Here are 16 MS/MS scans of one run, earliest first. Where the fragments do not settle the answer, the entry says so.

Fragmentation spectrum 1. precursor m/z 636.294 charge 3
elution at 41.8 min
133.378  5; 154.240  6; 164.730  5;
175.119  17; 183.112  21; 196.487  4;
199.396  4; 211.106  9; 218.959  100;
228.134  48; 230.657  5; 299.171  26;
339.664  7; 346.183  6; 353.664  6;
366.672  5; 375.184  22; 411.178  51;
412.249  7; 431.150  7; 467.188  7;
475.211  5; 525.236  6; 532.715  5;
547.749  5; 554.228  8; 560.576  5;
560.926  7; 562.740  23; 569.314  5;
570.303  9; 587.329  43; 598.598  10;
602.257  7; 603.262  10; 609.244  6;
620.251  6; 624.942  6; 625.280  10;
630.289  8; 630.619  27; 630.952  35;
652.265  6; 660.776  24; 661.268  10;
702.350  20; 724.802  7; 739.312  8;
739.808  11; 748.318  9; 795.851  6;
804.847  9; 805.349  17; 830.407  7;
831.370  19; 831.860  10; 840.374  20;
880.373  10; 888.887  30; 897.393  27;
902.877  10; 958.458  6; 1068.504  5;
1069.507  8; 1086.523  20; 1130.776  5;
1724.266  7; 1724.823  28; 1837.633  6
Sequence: LNAIQQDQQQDQLNGR, carrying a calcium ion in place of two protons (+37.947 Da) at an undetermined site (0.90)
Fragment matches:
- 175.12: y1
- 211.11: b2-17
- 228.13: b2
- 299.17: b3
- 346.18: y3
- 412.25: b4
- 570.30: y5-17
- 587.33: y5
- 598.60: y15^3+
- 620.25: y10^2+
- 630.29: precursor-18^3+
- 630.62: precursor-17^3+
- 630.95: precursor-17^3+ 13C
- 702.35: y6
- 739.31: y12-18^2+
- 739.81: y12-17^2+
- 748.32: y12^2+
- 795.85: y13-18^2+
- 804.85: y13^2+
- 805.35: y13^2+ 13C
- 830.41: y7
- 831.37: y14-18^2+
- 831.86: y14-17^2+
- 840.37: y14^2+
- 888.89: y15-17^2+
- 897.39: y15^2+
- 958.46: y8
- 1068.50: y9-18
- 1069.51: y9-17
- 1086.52: y9

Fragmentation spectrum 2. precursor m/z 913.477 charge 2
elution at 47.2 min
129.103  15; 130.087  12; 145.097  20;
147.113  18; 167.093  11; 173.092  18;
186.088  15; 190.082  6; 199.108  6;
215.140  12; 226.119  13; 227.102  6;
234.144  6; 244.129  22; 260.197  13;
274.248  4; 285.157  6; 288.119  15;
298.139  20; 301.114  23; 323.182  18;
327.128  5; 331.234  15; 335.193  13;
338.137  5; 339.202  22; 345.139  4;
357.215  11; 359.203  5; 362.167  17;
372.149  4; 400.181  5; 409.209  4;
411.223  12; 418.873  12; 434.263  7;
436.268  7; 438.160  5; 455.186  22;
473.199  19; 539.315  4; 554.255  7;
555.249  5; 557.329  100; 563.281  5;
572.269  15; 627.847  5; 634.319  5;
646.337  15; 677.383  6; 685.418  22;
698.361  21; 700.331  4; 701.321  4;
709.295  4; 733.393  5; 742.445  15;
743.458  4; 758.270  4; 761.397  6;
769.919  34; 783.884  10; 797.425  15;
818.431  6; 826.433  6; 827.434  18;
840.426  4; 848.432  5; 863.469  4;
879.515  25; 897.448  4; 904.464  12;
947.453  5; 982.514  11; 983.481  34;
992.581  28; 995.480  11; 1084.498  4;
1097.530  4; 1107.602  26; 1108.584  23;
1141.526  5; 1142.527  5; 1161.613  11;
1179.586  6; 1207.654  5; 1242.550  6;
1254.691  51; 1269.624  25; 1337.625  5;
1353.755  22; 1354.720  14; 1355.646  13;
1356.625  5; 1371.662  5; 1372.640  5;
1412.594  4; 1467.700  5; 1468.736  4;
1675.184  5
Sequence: TADGQVFDLHK[+57.0215]PEAIK (0.45) or TADGQVFDLH[+57.0215]KPEAIK (0.30)
The peaks do not settle the modification site.
Fragment matches, taking the likeliest candidate:
- 129.10: y1-18
- 130.09: y1-17
- 145.10: a2
- 147.11: y1
- 173.09: b2
- 186.09: internal GQ
- 199.11: internal PE-28
- 227.10: internal PE
- 260.20: y2
- 285.16: internal GQV
- 288.12: b3
- 298.14: internal PEA
- 301.11: internal DGQ
- 323.18: internal HK[+57.0215]
- 327.13: b4-18
- 331.23: y3
- 345.14: b4
- 372.15: internal ADGQ
- 400.18: internal DGQV
- 411.22: internal PEAI
- 436.27: internal LHK[+57.0215]
- 455.19: b5-18
- 473.20: b5
- 539.32: y5-18
- 554.26: b6-18
- 555.25: b6-17
- 557.33: y5
- 572.27: b6
- 627.85: y10^2+
- 677.38: y11^2+
- 701.32: b7-18
- 742.45: y6
- 761.40: y13-17^2+
- 769.92: y13^2+
- 783.88: b14^2+
- 818.43: y14-18^2+
- 827.43: y14^2+
- 840.43: b15^2+
- 879.52: y7
- 904.46: precursor-18^2+
- 947.45: b9
- 992.58: y8
- 1084.50: b10
- 1107.60: y9
- 1254.69: y10
- 1269.62: b11
- 1353.76: y11

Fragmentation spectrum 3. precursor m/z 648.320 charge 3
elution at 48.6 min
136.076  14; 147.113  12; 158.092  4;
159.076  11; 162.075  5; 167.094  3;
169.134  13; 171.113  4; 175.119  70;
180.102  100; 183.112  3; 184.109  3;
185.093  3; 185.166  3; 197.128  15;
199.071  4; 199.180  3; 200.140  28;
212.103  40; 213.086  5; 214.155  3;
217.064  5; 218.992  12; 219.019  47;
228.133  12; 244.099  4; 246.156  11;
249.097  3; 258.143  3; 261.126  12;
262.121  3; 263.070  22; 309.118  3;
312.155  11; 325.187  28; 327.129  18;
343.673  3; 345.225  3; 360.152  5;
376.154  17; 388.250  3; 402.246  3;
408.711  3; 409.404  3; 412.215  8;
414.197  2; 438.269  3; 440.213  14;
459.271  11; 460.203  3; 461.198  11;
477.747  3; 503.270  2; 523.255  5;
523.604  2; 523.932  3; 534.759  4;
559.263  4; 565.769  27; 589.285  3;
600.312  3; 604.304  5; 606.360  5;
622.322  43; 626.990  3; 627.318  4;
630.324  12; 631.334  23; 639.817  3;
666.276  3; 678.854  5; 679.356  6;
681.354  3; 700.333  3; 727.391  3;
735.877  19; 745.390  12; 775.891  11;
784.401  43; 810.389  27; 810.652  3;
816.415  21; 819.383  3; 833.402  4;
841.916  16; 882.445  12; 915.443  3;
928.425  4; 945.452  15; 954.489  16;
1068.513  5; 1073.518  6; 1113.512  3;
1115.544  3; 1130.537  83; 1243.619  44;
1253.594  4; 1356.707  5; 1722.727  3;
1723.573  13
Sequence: IM[+15.9949]DPNIIGQEH[+57.0215]YNVAR (0.55)
Fragment matches:
- 136.08: immonium Y
- 158.09: y1-17
- 171.11: internal IG
- 175.12: y1
- 184.11: internal PN-28
- 185.09: internal DP-28
- 197.13: b2-64
- 200.14: internal NI-28
- 212.10: internal PN
- 213.09: internal DP
- 228.13: internal NI
- 246.16: y2
- 261.13: b2
- 263.07: internal M[+15.9949]D
- 312.16: b3-64
- 325.19: internal PNI
- 327.13: internal DPN
- 345.23: y3
- 376.15: b3
- 408.71: y6^2+
- 438.27: internal PNII
- 440.21: internal DPNI
- 459.27: y4
- 523.26: b5-64
- 565.77: y9^2+
- 622.32: y5
- 626.99: precursor-64^3+
- 678.85: y11^2+
- 679.36: y11^2+ 13C
- 700.33: b6
- 735.88: y12^2+
- 775.89: y13-17^2+
- 784.40: y13^2+
- 816.42: y6
- 833.40: y14-17^2+
- 841.92: y14^2+
- 915.44: y15^2+
- 928.43: y7-17
- 945.45: y7
- 1073.52: y8
- 1113.51: y9-17
- 1130.54: y9
- 1243.62: y10
- 1356.71: y11

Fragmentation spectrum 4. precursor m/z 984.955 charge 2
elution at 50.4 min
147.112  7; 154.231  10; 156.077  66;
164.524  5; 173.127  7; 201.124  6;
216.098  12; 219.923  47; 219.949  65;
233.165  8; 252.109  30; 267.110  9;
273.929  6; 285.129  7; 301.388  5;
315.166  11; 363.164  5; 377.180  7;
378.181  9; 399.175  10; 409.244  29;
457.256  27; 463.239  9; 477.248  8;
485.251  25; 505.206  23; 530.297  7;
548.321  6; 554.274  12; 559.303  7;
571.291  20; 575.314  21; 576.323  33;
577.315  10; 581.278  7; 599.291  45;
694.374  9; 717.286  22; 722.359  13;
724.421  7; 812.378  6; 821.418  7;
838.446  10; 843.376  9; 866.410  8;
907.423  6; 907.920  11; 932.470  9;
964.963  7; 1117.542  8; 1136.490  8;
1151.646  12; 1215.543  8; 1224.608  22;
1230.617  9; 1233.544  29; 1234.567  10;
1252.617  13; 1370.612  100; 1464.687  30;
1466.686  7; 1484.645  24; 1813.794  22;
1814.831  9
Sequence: SLFHNPHVNALPDGYEH and a sodium ion in place of a proton (+21.982 Da), position not fixed by the fragments (0.90)
Fragment matches:
- 156.08: y1
- 173.13: a2
- 201.12: b2
- 267.11: y2-18
- 399.18: internal FHN
- 457.26: a4
- 485.25: b4
- 505.21: y4
- 581.28: b5-18
- 599.29: b5
- 907.42: b16^2+
- 907.92: b16^2+ 13C
- 932.47: b8
- 1117.54: b10
- 1136.49: y10
- 1230.62: b11
- 1370.61: y12
- 1464.69: b13
- 1484.65: y13
- 1813.79: b16

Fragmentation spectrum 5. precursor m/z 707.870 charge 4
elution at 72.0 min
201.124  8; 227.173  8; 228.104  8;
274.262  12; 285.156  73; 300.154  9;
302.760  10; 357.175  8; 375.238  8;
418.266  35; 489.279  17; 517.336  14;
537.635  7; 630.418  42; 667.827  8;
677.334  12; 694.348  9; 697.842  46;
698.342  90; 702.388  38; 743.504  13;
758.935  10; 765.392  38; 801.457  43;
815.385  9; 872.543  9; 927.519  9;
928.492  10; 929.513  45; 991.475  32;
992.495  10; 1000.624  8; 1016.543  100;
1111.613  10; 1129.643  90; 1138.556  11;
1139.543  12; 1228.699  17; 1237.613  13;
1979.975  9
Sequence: TAAIHAEAPEFVQM[+15.9949]SVEQEILVTGIK as its M+1 isotope (0.90)
Modified residues: oxidation on M14; Calculated mass: 2826.4473 Da; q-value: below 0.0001
Fragment matches:
- 201.12: y4-17^2+
- 357.18: internal VEQ
- 418.27: y4
- 517.34: y5
- 630.42: y6
- 694.35: b7
- 743.50: y7
- 765.39: b8
- 872.54: y8
- 991.48: b10
- 1129.64: y10
- 1138.56: b11
- 1228.70: y11
- 1237.61: b12

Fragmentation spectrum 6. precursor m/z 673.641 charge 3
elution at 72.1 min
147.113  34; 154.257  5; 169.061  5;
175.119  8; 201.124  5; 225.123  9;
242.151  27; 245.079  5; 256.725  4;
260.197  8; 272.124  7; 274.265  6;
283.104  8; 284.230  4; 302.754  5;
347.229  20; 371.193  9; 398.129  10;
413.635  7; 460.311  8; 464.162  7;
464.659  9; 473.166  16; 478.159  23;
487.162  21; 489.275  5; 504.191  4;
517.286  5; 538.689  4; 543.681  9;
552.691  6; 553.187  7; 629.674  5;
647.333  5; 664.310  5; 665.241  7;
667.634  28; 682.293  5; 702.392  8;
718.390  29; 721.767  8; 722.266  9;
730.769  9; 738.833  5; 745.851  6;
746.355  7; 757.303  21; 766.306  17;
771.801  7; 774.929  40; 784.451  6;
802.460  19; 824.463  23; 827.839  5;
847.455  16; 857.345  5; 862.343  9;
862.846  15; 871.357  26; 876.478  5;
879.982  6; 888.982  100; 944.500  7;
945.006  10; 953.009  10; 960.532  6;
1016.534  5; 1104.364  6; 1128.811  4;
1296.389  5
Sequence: EGNDLYNEMIEGGVISLK plus a calcium ion in place of two protons (+37.947 Da), site not determined (0.40)
Fragment matches:
- 147.11: y1
- 169.06: b2-18
- 260.20: y2
- 283.10: b3-18
- 347.23: y3
- 398.13: b4-18
- 460.31: y4
- 664.31: y12^2+
- 667.63: precursor-18^3+
- 745.85: y13^2+
- 746.36: y13^2+ 13C
- 784.45: y8-18
- 802.46: y8
- 1104.36: b9

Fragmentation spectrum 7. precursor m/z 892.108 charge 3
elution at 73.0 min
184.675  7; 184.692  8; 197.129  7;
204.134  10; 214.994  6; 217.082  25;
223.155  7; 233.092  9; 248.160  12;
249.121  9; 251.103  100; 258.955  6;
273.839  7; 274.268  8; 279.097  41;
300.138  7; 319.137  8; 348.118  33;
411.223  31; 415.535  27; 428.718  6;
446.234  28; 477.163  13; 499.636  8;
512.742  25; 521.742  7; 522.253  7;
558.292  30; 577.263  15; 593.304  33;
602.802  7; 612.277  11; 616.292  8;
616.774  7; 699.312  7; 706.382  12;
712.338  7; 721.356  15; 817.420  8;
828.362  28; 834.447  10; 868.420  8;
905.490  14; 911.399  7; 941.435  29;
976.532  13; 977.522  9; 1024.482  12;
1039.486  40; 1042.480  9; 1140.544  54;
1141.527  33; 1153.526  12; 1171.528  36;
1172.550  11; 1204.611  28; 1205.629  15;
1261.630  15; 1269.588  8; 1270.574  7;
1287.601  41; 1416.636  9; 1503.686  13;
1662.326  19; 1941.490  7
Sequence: HITEMSELTEIGAGPMAAQIFGNAGK as its M+1 isotope (0.99)
Modified residues: none; Calculated mass: 2672.2938 Da; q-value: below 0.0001
Fragment matches:
- 204.13: y2
- 223.16: a2
- 300.14: internal PMA
- 319.14: internal FGN
- 446.23: y5
- 477.16: internal EMSE
- 512.74: b9-18^2+
- 521.74: b9^2+
- 577.26: b10-18^2+
- 593.30: y6
- 602.80: y12^2+
- 612.28: b5
- 699.31: b6
- 706.38: y7
- 817.42: y8-17
- 828.36: b7
- 834.45: y8
- 905.49: y9
- 941.44: b8
- 976.53: y10
- 1024.48: b9-18
- 1042.48: b9
- 1153.53: b10-18
- 1171.53: b10
- 1204.61: y12
- 1261.63: y13

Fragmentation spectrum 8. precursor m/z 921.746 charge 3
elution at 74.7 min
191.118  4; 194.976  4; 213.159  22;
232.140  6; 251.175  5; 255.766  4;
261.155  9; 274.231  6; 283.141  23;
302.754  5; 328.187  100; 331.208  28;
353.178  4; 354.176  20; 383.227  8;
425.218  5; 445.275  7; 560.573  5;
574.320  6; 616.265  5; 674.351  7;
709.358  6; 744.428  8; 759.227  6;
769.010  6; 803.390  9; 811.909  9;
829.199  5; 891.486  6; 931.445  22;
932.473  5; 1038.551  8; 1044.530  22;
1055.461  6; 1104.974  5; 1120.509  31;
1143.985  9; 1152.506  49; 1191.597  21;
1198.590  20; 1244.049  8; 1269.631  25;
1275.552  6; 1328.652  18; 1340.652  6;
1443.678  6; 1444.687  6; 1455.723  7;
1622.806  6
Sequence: IVDMPC[+57.0215]NEM[+15.9949]NVDHFIQEVEDVGR as its M+1 isotope (0.98)
Modified residues: carbamidomethylation on C6 and oxidation on M9; Calculated mass: 2761.2146 Da; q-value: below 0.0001
Fragment matches:
- 213.16: b2
- 232.14: y2
- 328.19: b3
- 331.21: y3
- 674.35: y6
- 803.39: y7
- 931.45: y8
- 1044.53: y9
- 1120.51: y19-64^2+
- 1143.99: y19-17^2+
- 1152.51: y19^2+
- 1191.60: y10
- 1328.65: y11
- 1443.68: y12
- 1444.69: y12 13C

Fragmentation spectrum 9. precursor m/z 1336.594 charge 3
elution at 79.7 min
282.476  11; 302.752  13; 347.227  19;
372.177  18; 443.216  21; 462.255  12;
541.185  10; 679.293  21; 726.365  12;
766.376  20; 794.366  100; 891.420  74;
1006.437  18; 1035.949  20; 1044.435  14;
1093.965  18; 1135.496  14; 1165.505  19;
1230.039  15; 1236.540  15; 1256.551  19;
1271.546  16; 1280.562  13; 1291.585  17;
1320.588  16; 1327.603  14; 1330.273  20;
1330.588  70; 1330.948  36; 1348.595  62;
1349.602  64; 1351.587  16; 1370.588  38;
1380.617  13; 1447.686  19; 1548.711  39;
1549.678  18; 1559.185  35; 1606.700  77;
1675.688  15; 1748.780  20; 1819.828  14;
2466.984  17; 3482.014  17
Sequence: IEEAVDHPVEETTNWADEVAAETVGGVEDWNEDTVK and an aluminium ion in place of three protons (+23.958 Da), position not fixed by the fragments (0.90)
Fragment matches:
- 347.23: y3
- 372.18: b3
- 443.22: b4
- 462.26: y4
- 766.38: a7
- 794.37: b7
- 891.42: b8
- 1006.44: y8
- 1093.97: y20^2+
- 1135.50: y9
- 1291.59: y11
- 1330.59: b24^2+
- 1348.60: y12
- 1349.60: b12
- 1380.62: y25^2+
- 1447.69: y13
- 1548.71: y14
- 1559.19: b29^2+
- 1748.78: y16
- 1819.83: y17

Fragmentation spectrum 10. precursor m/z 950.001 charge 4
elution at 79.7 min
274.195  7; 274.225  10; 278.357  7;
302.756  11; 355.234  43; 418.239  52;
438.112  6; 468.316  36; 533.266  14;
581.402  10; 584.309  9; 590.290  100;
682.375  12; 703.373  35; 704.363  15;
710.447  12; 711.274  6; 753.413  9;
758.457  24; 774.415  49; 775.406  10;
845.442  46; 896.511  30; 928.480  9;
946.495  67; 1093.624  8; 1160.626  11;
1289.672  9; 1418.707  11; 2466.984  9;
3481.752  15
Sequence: LLQIIEGEPVLTGDVAVVTSNNNEETITAALGDSGVR as its M+2 isotope (0.85)
Modified residues: none; Calculated mass: 3793.9585 Da; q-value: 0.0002
Fragment matches:
- 355.23: b3
- 418.24: y4
- 468.32: b4
- 533.27: y5
- 581.40: b5
- 590.29: y6
- 703.37: y7
- 710.45: b6
- 774.42: y8
- 845.44: y9
- 896.51: b8
- 928.48: y10-18
- 946.50: y10
- 1160.63: y12
- 1289.67: y13
- 1418.71: y14

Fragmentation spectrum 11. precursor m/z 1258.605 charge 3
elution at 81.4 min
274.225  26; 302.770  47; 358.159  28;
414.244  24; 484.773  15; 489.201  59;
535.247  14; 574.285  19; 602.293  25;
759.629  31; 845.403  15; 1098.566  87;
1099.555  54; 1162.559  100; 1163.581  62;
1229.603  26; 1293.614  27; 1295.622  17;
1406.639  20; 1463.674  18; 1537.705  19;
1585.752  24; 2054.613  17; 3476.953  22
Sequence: LMDEIVQLAAYTPTDHFEQYIMPYM[+15.9949]NLNPAAR as its M+2 isotope (0.60)
Fragment matches:
- 358.16: internal DEI
- 414.24: y4
- 489.20: b4
- 602.29: b5
- 1098.57: y10-64
- 1162.56: y10
- 1229.60: b11-18
- 1293.61: y11
- 1406.64: y24-18^2+
- 1463.67: y25-17^2+
- 1585.75: y27^2+

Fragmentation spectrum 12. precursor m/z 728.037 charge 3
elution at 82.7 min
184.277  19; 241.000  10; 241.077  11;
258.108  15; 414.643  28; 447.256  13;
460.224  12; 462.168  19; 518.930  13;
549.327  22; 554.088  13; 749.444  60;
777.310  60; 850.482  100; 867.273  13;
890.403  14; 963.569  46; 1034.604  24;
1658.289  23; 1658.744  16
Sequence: M[+15.9949]EGQLSDLQEALTSITTSLK as its M+1 isotope (0.90)
Modified residues: oxidation on M1; Calculated mass: 2180.0882 Da; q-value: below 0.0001
Fragment matches:
- 258.11: internal QE
- 462.17: b4
- 549.33: y5
- 749.44: y7
- 777.31: b7
- 850.48: y8
- 890.40: b8
- 963.57: y9
- 1034.60: y10

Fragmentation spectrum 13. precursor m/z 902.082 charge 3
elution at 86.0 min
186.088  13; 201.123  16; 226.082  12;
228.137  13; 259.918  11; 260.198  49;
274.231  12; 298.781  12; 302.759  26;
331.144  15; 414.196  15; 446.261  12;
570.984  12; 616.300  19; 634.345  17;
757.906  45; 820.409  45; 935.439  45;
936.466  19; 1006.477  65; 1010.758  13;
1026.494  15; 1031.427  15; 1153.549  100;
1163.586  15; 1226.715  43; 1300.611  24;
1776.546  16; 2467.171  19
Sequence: NGSFDGGDQGLLNQFFADWSTADIK as its M+1 isotope (0.65) or N[+0.9840]GSFDGGDQGLLNQFFADWSTADIK (0.20)
The 1 Da shift has two readings: isotope or deamidation.
Fragment matches, taking the likeliest candidate:
- 186.09: internal QG
- 260.20: y2
- 414.20: internal DQGL
- 446.26: y4
- 634.35: y6
- 820.41: y7
- 935.44: y8
- 1006.48: y9
- 1026.49: y18-17^2+
- 1031.43: b11-17
- 1153.55: y10
- 1300.61: y11

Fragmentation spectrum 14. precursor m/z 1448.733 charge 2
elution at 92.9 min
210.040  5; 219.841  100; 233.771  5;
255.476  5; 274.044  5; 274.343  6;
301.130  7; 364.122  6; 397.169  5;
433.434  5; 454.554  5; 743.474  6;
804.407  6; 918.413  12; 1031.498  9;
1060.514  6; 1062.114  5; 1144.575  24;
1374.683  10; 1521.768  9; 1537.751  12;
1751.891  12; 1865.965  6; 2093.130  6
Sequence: HYNFLQDLITLYSQVQQIQEESAK as its M+1 isotope (0.90)
Modified residues: none; Calculated mass: 2894.4450 Da; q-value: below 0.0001
Fragment matches:
- 301.13: b2
- 397.17: b3-18
- 804.41: y7
- 918.41: b7
- 1031.50: b8
- 1060.51: y9
- 1144.58: b9
- 1374.68: y12
- 1521.77: b12
- 1537.75: y13
- 1751.89: y15

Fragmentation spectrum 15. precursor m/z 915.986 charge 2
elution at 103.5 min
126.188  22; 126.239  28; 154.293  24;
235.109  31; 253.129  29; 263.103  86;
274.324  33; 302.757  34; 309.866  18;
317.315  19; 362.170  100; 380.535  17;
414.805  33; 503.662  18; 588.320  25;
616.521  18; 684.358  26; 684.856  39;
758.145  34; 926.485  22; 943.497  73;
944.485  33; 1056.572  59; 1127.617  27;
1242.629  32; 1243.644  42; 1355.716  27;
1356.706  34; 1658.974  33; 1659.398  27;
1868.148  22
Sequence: DFVLLDAIQVQLENGR as its M+1 isotope (0.35)
Fragment matches:
- 235.11: a2
- 263.10: b2
- 362.17: b3
- 588.32: y5
- 926.49: y8-17
- 943.50: y8
- 1056.57: y9
- 1127.62: y10
- 1242.63: y11
- 1355.72: y12

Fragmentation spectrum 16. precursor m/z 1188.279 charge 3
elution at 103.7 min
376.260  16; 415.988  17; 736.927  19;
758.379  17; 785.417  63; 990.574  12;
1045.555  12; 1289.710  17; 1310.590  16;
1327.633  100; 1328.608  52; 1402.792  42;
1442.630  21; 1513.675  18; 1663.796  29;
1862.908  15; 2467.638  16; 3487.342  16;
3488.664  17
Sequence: WLPVHTVETILISVISM[+15.9949]LADPNDESPANVDAAK as its M+1 isotope (0.60)
Fragment matches:
- 785.42: y8
- 1045.56: b9-18
- 1289.71: b11
- 1310.59: y13-17
- 1327.63: y13
- 1402.79: b12
- 1442.63: y14
- 1513.68: y15

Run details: Species sampled: Drosophila melanogaster. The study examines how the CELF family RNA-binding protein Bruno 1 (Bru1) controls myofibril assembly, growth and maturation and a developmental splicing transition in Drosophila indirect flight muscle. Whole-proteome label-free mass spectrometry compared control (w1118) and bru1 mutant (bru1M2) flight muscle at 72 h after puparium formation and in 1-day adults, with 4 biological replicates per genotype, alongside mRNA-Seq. Experimental condition: material: flight muscle. Digestion enzyme: trypsin. Acquired on Q Exactive HF with HCD.